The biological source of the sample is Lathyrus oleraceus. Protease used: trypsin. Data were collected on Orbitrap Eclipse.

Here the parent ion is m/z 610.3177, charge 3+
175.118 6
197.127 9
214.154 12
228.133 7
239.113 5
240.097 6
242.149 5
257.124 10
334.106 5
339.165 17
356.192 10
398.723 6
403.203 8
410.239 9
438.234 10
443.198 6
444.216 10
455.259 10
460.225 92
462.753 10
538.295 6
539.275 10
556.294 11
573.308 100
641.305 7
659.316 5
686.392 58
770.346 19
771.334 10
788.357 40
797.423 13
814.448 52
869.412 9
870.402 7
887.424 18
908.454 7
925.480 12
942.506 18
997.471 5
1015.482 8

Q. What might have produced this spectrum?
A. QINVTCEVQQLLGNNR
Estimated probability: 99%

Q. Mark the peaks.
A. 573.308 is y5, 460.225 is y4, 686.392 is y6, 814.448 is y7, 788.357 is b7, 770.346 is b7-H2O, 942.506 is y8, 887.424 is b8, 339.165 is b3-NH3, 797.423 is y7-NH3, 925.480 is y8-NH3, 214.154 is a2, 771.334 is b7-NH3, 257.124 is internal QQ, 438.234 is b4-NH3, 356.192 is b3, 539.275 is b5-NH3, 455.259 is b4, 869.412 is b8-H2O, 1015.482 is b9, 403.203 is y3, 228.133 is internal IN, 870.402 is b8-NH3, 641.305 is b6-H2O, 443.198 is y4-NH3, 538.295 is b5-H2O, 175.118 is y1, 659.316 is b6, 242.149 is b2, 334.106 is internal TCE, 997.471 is b9-H2O